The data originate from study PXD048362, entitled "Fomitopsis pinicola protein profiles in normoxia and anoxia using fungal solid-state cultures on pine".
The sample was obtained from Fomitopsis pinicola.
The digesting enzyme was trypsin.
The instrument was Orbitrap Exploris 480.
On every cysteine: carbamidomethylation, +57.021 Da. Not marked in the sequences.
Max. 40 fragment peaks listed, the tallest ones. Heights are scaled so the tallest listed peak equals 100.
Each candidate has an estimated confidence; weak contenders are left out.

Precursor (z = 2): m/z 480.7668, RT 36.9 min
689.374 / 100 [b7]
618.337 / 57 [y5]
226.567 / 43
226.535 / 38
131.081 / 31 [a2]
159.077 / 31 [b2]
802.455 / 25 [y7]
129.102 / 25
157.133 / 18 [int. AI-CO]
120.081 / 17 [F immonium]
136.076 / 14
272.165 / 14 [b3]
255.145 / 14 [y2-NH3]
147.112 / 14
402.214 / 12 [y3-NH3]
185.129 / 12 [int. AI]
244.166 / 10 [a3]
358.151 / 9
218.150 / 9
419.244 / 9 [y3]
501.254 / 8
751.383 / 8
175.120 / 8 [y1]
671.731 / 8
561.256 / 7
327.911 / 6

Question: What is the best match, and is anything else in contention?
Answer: SAIAAQFPR
Certainty: confident, 99%
Competing matches: nothing close